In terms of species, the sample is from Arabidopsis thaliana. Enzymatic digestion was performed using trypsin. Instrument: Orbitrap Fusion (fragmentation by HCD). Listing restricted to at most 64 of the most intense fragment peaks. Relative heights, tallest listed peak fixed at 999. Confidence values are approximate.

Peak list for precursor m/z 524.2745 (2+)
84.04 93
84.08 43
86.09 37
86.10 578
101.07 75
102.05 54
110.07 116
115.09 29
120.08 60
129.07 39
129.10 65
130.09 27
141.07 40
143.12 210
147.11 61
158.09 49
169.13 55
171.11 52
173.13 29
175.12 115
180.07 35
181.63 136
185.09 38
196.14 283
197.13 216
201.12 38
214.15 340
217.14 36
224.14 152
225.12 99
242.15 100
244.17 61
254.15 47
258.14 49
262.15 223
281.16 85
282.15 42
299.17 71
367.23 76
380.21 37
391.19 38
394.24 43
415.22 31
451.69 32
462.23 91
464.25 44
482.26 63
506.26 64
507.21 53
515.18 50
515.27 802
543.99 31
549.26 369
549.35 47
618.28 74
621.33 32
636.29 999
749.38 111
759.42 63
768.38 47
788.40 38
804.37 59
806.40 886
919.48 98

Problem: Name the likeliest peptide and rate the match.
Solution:
#1 QLGLSSAESR | 0.99

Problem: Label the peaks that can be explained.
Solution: imm E-H2O 84.04, imm L/I 86.10, a1 101.07, imm E 102.05, int(LG-CO) 143.12, y1-NH3 158.09, int(LG) 171.11, int(LS-CO) 173.13, y1 175.12, int(LS) 201.12, a2 214.15, b2-H2O 224.14, b2-NH3 225.12, b2 242.15, int(GLS) 258.14, y2 262.15, b3-H2O 281.16, b3-NH3 282.15, b3 299.17, y3 391.19, b4-H2O 394.24, y4 462.23, b5-NH3 482.26, parent-H2O^2+ 515.27, y5 549.26, y6-H2O 618.28, y6 636.29, y7 749.38, b8-H2O 768.38, y8 806.40, y9 919.48

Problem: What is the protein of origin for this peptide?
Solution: Probable starch synthase 4, chloroplastic/amyloplastic (SS4, Q0WVX5), residues 831 to 840 (not unique: other genes encoding it, 2).